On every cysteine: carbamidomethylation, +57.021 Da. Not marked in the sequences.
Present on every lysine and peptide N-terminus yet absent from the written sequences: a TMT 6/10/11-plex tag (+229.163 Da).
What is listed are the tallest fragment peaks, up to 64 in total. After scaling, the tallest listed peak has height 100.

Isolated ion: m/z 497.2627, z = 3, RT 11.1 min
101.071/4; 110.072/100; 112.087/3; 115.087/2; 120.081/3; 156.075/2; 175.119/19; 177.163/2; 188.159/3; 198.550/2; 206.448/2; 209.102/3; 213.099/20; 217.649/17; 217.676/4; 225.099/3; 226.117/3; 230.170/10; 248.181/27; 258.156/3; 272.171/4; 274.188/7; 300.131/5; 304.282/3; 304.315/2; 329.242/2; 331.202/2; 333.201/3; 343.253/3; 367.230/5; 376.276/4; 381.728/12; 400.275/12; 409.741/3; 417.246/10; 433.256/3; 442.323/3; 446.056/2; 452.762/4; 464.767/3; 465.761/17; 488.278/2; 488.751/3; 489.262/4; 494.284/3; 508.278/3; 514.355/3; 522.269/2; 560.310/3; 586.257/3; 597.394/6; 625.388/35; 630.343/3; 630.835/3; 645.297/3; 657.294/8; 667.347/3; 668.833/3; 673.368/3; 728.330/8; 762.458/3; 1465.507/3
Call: IGPQHAATNASHG (confidence 0.99)
Elemental formula: C60[13C]4H101N20[15N]O20
Calculated mass: 1488.7636 Da
Explained intensity: 59%
Backbone bonds with an ion: 9 of 12
Source protein: Ras-related protein Rab-2A (Rab2a, P05712)
Cleavage: one end was not made by the enzyme
Residues the ladder does not order: P3-Q4, T8-N9, H12-G13
Labelled peaks:
| m/z | ion |
|---|---|
| 110.072 | imm(H) |
| 625.388 | b4 |
| 213.099 | y2 |
| 381.728 | b5^2 |
| 400.275 | b2 |
| 417.246 | b6^2 |
| 230.170 | whole tag |
| 728.330 | y8 |
| 657.294 | y7 |
| 597.394 | a4 |
| 300.131 | y3 |
| 101.071 | imm(Q) |
| 452.762 | b7^2 |
| 494.284 | b8-H2O^2 |
| 586.257 | y6 |
| 630.343 | b11-H2O^2 |
| 560.310 | b9^2 |
| 225.099 | int SH |
| 630.835 | b11-NH3^2 |
| 209.102 | int HA |
| 226.117 | int PQ |
| 343.253 | b1 |
| 762.458 | b5 |

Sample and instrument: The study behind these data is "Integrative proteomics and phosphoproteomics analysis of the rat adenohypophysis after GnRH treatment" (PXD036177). Biological source: Rattus norvegicus. Sample conditions: material: adenohypophysis; multiplexed conditions: negative control and GnRH (gonadorelin) treated. Proteolysis was carried out with trypsin. These are HCD spectra acquired on Q Exactive HF.